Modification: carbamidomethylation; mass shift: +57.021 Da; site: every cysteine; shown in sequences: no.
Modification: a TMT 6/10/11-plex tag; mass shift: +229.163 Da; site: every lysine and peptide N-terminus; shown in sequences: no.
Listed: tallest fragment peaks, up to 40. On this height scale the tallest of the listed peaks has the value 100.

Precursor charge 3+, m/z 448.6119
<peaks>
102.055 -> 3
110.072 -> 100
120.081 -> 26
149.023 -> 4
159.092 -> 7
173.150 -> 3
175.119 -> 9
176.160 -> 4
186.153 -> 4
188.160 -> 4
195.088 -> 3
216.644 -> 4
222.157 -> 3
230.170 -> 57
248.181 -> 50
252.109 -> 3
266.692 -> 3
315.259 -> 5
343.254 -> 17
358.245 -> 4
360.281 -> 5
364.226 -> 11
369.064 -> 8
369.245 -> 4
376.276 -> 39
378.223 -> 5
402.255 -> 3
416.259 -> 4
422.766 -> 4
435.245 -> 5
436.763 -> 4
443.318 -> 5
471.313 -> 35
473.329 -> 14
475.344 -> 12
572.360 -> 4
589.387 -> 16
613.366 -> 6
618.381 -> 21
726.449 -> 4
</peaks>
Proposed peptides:
1. LQFHNVK, 98%
Precursor mass error: +0.9 ppm | Share of listed intensity explained: 68% | Cleavages seen: 6 of 6 | Observed mass: 1342.814 Da | Order not fixed by the main ion series: none
Peak identities:
  110.072 immonium H
  230.170 whole tag
  376.276 y1+
  471.313 b2+
  120.081 immonium F
  618.381 b3+
  343.254 b1+
  589.387 y3+
  475.344 y2+
  315.259 a1+
  378.223 b4++
  443.318 a2+
  435.245 b5++
  726.449 y4+
  572.360 y3-NH3+
  252.109 int HN

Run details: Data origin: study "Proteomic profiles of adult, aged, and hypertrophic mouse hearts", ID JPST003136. The sample was prepared from Mus musculus. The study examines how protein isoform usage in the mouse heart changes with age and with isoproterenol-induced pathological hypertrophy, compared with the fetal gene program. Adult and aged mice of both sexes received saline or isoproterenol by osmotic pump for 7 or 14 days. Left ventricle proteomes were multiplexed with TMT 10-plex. Sample details: strain: C57BL/6J; material: heart left ventricle. Digestion was done with trypsin. MS2 spectra: HCD, acquired on Q Exactive.